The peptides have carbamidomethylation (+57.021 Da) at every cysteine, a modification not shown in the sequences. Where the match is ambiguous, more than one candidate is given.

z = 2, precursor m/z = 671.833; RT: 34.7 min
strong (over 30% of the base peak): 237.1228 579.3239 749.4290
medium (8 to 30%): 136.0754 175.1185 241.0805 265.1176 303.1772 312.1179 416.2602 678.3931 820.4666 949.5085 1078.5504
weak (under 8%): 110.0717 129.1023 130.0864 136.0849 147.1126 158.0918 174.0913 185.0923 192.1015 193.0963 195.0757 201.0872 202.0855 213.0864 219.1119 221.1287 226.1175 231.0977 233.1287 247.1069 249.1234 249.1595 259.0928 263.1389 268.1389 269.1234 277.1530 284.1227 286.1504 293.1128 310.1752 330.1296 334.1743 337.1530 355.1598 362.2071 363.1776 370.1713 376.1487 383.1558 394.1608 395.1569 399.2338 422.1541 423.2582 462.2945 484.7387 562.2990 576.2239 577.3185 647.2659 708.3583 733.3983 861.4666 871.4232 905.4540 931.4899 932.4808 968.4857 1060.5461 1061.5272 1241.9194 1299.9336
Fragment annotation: 175.1185 [y1] | 303.1772 [y2] | 416.2602 [y3] | 579.3239 [y4] | 678.3931 [y5] | 749.4290 [y6] | 820.4666 [y7] | 949.5085 [y8] | 1078.5504 [y9] | 265.1176 [b2] | 394.1608 [b3] | 158.0918 [y1-NH3] | 286.1504 [y2-NH3] | 399.2338 [y3-NH3] | 562.2990 [y4-NH3] | 931.4899 [y8-H2O] | 932.4808 [y8-NH3] | 1060.5461 [y9-H2O] | 1061.5272 [y9-NH3] | 247.1069 [b2-H2O] | 376.1487 [b3-H2O] | 576.2239 [b5-H2O] | 647.2659 [b6-H2O] | 237.1228 [a2] | 201.0872 [int. EA] | 231.0977 [int. EE-CO] | 241.0805 [int. EE-H2O] | 249.1595 [int. YI-CO] | 259.0928 [int. EE] | 263.1389 [int. VY] | 277.1530 [int. YI] | 293.1128 [int. YE] | 312.1179 [int. EEA-H2O] | 330.1296 [int. EEA] | 334.1743 [int. AVY] | 422.1541 [int. YEE] | 136.0754 [Y immonium]
Putative peptide: TYEEAAVYIQR (confidence 99%)
Modified residues: none; Monoisotopic mass: 1341.6565 Da; Protein match: Guanine nucleotide-binding protein G(z) subunit alpha (GNAZ, P19086); Residues: 296-306; Taxon: Homo sapiens; Neutral mass: 1341.651 Da; Residues whose order the peaks leave open: T1-Y2

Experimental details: Sample source (organism): Homo sapiens. Fragmentation was carried out by HCD.